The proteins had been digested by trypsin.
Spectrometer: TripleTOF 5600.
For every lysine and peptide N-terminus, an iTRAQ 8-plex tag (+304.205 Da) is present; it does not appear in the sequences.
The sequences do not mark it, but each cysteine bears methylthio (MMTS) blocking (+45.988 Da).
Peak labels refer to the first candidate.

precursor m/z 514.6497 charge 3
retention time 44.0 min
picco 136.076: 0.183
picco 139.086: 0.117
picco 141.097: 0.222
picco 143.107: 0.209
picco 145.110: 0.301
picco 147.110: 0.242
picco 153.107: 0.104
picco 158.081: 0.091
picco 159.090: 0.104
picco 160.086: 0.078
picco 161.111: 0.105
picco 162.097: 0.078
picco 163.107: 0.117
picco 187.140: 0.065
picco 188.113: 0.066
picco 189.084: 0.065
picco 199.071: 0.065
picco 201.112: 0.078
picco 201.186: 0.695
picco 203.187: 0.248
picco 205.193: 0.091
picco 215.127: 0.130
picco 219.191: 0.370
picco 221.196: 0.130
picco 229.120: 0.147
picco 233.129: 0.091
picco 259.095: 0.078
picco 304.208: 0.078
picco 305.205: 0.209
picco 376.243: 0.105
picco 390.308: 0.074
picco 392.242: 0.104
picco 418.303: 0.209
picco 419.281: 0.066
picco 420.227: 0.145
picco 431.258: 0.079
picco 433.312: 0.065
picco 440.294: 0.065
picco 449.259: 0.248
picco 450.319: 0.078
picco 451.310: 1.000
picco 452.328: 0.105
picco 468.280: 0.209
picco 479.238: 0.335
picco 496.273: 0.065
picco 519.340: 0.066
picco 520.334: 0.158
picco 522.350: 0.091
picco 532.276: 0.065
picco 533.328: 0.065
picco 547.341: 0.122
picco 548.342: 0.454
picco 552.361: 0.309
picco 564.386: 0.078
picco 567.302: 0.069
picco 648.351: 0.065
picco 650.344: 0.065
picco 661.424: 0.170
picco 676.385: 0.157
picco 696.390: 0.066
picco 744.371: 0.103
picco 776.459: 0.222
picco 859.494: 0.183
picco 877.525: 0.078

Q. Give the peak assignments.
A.
- 392.242: b1
- 431.258: b2-H2O
- 449.259: b2
- 451.310: y1
- 520.334: a3
- 547.341: y7 2+
- 548.342: b3
- 552.361: y2
- 661.424: b4
- 776.459: b5
- 859.494: b6-H2O

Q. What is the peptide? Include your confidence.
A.
* SGVLDTLTK - confident, 99%

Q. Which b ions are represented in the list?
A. b1, b2, b3, b4 and b5.

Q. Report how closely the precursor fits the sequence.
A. Calculated m/z: 514.6501; error: -0.8 ppm.

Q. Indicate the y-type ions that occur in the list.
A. y1, y2 and y7.